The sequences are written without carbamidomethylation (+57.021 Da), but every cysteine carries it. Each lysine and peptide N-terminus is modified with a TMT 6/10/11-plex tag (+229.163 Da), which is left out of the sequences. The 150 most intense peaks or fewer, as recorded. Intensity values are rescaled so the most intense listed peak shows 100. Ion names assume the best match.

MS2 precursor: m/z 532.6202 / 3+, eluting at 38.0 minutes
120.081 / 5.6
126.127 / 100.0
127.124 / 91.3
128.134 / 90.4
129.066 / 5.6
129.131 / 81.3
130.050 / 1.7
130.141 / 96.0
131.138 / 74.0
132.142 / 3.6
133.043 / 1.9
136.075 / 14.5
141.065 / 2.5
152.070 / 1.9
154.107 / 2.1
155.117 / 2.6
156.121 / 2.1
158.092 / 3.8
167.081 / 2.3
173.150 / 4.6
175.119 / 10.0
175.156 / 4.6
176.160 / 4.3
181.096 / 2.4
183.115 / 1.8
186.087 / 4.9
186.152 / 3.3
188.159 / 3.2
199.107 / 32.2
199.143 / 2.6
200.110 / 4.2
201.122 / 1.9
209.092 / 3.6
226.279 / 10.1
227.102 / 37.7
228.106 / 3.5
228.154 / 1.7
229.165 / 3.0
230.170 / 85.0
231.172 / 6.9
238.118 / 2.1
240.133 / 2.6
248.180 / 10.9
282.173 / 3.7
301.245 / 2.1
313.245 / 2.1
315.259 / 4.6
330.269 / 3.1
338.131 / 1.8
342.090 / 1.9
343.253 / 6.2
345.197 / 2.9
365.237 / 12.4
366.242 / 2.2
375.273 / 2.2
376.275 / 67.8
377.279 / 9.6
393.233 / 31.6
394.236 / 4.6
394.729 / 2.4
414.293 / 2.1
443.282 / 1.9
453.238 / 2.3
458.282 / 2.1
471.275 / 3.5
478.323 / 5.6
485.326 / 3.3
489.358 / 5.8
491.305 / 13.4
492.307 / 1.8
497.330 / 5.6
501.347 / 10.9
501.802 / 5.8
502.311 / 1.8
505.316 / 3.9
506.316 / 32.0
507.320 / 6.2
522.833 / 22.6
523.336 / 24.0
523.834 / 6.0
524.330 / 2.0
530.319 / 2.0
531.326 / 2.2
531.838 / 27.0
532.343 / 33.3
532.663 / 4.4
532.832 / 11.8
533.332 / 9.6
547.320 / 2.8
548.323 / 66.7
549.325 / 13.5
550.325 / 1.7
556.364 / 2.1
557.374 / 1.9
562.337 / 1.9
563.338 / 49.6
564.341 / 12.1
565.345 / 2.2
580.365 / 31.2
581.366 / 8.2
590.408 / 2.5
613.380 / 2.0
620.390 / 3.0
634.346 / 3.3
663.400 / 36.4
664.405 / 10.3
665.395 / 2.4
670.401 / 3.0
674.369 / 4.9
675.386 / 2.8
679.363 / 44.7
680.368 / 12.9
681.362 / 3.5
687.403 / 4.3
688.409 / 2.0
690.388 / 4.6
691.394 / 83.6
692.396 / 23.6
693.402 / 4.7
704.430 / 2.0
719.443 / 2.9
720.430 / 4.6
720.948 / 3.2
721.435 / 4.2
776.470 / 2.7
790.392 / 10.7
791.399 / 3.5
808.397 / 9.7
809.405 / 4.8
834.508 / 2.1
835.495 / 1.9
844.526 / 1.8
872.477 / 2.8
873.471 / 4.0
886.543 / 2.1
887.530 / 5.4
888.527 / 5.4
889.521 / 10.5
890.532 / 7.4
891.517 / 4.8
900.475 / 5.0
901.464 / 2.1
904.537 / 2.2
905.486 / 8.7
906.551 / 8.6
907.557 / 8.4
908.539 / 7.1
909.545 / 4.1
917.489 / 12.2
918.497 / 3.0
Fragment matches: y1 376.28; y2 491.31; y3 548.32; y4 679.36; y5 808.40; b1 393.23; b2 506.32; b3 563.34; b4 691.39; b6 917.49; y5-H2O 790.39; b4-NH3 674.37; a1 365.24; a2 478.32; a4 663.40; int(GQ-CO) 158.09; int(GQ) 186.09; int(PE-CO) 199.11; int(PE-H2O) 209.09; int(PE) 227.10; immonium Y 136.08; intact tag 230.17; reporter 126.13; reporter 127.12; reporter 128.13; reporter 129.13; reporter 130.14; reporter 131.14; reporter isotope 132.14; int(PE-CO) isotope 200.11; int(PE) isotope 228.11; intact tag isotope 231.17; a1 isotope 366.24; y1 isotope 377.28; b1 isotope 394.24; y2 isotope 492.31; b2 isotope 507.32; y3 isotope 549.33; y3 2nd isotope 550.33; b3 isotope 564.34; b3 2nd isotope 565.35; a4 isotope 664.41; y4 isotope 680.37; b4 isotope 692.40; b4 2nd isotope 693.40; y5-H2O isotope 791.40; y5 isotope 809.41; b6 isotope 918.50
Best match: YLGQPEMGDK [firm]
Chemical formula: C65[13C]8H116N14[15N]2O21S; Monoisotopic mass: 1594.8431 Da; Precursor error: -2.7 ppm; Matched intensity: 72%; Backbone bonds with an ion: 9 of 9; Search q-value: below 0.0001; Protein: Mediator of RNA polymerase II transcription subunit 18 (MED18, Q9BUE0); Protein's organism: Homo sapiens; Observed mass: 1594.839 Da

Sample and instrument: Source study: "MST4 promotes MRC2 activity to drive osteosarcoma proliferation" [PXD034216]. The sample was taken from Homo sapiens. Sample conditions: strain: SaOS-2; material: osteosarcoma cells; tmt mix: MST4 overexpression and empty vector control, three replicates each. The protease here was trypsin. Setup: Orbitrap Fusion, HCD.